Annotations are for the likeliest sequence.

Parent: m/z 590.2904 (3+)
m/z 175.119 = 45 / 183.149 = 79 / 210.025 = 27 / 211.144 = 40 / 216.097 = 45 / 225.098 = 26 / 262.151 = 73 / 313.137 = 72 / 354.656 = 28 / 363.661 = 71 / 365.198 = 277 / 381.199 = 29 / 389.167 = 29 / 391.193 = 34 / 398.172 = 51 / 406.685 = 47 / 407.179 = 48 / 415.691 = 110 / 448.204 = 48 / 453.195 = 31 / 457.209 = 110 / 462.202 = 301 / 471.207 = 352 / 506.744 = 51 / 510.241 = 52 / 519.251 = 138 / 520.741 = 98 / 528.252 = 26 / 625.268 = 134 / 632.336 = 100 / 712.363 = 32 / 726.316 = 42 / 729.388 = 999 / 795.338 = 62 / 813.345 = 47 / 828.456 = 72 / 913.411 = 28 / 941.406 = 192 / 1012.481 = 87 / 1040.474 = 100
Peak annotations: y1 +R 175.12, y2 +S 262.15, y3 +E 391.19, y4 +Q 519.25, y5 +L 632.34, y6 +P 729.39, y6++ 365.20, y7 +V 828.46, b3 +SRH 381.20, b4 +E 510.24, b5 +N[+0.9840] 625.27, b5++ 313.14, b6 +T 726.32, b6++ 363.66, b7 +S 813.35, b7++ 407.18, b8 +Q 941.41, b8++ 471.21, b9 +V 1040.47, b9++ 520.74, y6-NH3 712.36, b6-H2O++ 354.66, b7-H2O 795.34, b7-H2O++ 398.17, b8-H2O++ 462.20, a8 913.41, a9 1012.48, internal PL-CO 183.15, internal PL 211.14, internal SQ 216.10
ID: SRHEN[+0.9840]TSQVPLQESR
Estimated confidence: near certain, 99%
Theoretical neutral mass: 1767.8500 Da | Error: -0.3 ppm | Share of listed intensity explained: 88% | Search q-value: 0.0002 | Residues whose order the peaks leave open: S1-H3

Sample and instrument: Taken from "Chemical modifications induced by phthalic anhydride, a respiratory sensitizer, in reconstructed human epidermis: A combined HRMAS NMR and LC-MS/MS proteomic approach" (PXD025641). Sample organism: Homo sapiens. Sample details: material: reconstructed human epidermis. The proteins were cleaved with trypsin. The mass spectrometer used for acquisition was Q Exactive HF.